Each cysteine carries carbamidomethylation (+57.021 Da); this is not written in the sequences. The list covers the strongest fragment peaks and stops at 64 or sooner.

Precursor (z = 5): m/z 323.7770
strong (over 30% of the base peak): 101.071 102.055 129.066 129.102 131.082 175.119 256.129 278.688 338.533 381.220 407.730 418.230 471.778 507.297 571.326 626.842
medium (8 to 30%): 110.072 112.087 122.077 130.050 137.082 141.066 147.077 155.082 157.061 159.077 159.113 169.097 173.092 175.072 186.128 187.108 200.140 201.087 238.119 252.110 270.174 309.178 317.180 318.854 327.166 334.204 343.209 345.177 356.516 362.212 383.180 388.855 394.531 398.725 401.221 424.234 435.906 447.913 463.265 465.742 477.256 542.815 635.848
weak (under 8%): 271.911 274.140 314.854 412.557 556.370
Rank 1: VSSAEGAAKEEPKRR
Assignment confidence: 99%
Modified residues: none
Elemental formula: C66H115N23O24
Monoisotopic mass: 1613.8485 Da
Share of listed intensity explained: 72%
Bonds covered: 11 of 14
Protein's organism: Homo sapiens
Interpreted peaks: 175.119 y1 | 556.370 y4 | 278.688 y4^2 | 186.128 y4^3 | 343.209 y5^2 | 407.730 y6^2 | 471.778 y7^2 | 314.854 y7^3 | 507.297 y8^2 | 338.533 y8^3 | 542.815 y9^2 | 362.212 y9^3 | 571.326 y10^2 | 381.220 y10^3 | 635.848 y11^2 | 424.234 y11^3 | 447.913 y12^3 | 187.108 b2 | 274.140 b3 | 345.177 b4 | 270.174 y4-NH3^2 | 334.204 y5-H2O^2 | 398.725 y6-H2O^2 | 463.265 y7-NH3^2 | 626.842 y11-H2O^2 | 169.097 b2-H2O | 256.129 b3-H2O | 327.166 b4-H2O | 159.113 a2 | 317.180 a4 | 101.071 internal GA-CO | 129.066 internal GA | 131.082 internal SA-CO | 141.066 internal SA-H2O | 147.077 internal SS-CO | 157.061 internal SS-H2O | 159.077 internal SA | 173.092 internal AE-CO | 175.072 internal SS | 200.140 internal AK | 201.087 internal AE | 102.055 imm. E | 112.087 imm. R-NH3

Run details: The sample is from Homo sapiens. Recorded for this sample: strain: K562; material: nuclear fraction; extract: total protein; method: nanoLC-MS/MS Q Exactive Plus, data-dependent. The protease used was trypsin. Precursors were fragmented using HCD.